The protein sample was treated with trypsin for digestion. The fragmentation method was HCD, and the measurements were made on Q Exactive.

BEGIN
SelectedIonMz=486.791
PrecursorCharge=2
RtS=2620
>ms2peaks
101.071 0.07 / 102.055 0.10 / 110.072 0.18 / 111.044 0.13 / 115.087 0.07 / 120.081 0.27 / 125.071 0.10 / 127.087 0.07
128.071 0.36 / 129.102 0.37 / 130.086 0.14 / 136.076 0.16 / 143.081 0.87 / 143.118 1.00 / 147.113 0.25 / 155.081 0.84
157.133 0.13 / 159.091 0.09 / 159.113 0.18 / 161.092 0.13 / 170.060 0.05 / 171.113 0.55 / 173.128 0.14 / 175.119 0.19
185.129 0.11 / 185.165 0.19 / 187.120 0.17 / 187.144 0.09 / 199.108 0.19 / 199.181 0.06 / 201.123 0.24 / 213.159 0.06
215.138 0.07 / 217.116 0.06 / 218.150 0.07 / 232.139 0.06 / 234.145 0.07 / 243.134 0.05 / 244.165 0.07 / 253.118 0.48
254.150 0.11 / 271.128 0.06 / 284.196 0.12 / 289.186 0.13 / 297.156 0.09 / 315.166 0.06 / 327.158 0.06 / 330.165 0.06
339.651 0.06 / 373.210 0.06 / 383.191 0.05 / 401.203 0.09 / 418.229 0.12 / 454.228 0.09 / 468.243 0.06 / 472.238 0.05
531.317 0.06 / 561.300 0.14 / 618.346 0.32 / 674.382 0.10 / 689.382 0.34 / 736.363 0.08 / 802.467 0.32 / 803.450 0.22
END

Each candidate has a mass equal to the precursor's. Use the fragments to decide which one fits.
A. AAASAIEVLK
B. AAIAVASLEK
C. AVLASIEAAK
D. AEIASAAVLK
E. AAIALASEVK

C, peptide AVLASIEAAK.

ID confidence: 99%
Fragment ions: 102.055 Imm-E; 129.102 y1-H2O+; 130.086 y1-NH3+; 143.118 a2+; 147.113 y1+; 171.113 b2+; 201.123 y2-NH3+; 218.150 y2+; 284.196 b3+; 289.186 y3+; 330.165 int(SIE); 401.203 y4-NH3+; 418.229 y4+; 531.317 y5+; 618.346 y6+; 689.382 y7+; 802.467 y8+